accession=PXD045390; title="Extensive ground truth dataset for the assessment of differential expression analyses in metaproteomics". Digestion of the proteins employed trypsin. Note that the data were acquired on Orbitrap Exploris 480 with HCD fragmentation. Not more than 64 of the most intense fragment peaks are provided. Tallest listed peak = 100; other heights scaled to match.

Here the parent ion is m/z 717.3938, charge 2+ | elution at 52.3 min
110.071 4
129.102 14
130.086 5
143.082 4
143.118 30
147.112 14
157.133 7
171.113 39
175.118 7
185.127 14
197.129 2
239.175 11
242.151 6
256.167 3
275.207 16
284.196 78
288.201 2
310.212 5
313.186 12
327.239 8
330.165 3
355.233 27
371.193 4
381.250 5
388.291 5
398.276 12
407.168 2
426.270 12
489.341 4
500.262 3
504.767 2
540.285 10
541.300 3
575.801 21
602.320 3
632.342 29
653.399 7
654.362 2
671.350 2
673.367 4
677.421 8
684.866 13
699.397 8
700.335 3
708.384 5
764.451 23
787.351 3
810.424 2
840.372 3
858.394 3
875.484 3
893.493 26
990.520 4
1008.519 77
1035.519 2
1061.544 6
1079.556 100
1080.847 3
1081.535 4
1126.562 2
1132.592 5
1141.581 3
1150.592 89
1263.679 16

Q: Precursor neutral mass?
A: Using (m/z − 1.00728) × 2, the mass is 1432.773 Da.

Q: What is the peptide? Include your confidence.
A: GLLAADESTSTIKK - confident, 99%

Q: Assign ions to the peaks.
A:
| m/z | ion |
|---|---|
| 147.112 | y1 |
| 275.207 | y2 |
| 388.291 | y3 |
| 489.341 | y4 |
| 677.421 | y6 |
| 764.451 | y7 |
| 893.493 | y8 |
| 1008.519 | y9 |
| 504.767 | y9 2+ |
| 1079.556 | y10 |
| 540.285 | y10 2+ |
| 1150.592 | y11 |
| 575.801 | y11 2+ |
| 1263.679 | y12 |
| 632.342 | y12 2+ |
| 171.113 | b2 |
| 284.196 | b3 |
| 355.233 | b4 |
| 426.270 | b5 |
| 541.300 | b6 |
| 129.102 | y1-H2O |
| 130.086 | y1-NH3 |
| 875.484 | y8-H2O |
| 1061.544 | y10-H2O |
| 1132.592 | y11-H2O |
| 1141.581 | b12-H2O |
| 143.118 | a2 |
| 327.239 | a4 |
| 398.276 | a5 |
| 708.384 | prec-H2O 2+ |
| 143.082 | AA internal |
| 157.133 | LA-CO internal |
| 185.127 | LA internal |
| 256.167 | LAA internal |
| 371.193 | LAAD internal |

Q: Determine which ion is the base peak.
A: The ion at m/z 1079.556 is y10, corresponding to the last 10 residues (ADESTSTIKK), charge 1+.

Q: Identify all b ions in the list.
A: b2, b3, b4, b5 and b6.

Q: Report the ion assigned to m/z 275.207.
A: Peak at m/z 275.207, assigned y2: the last 2 residues (KK), charge 1+.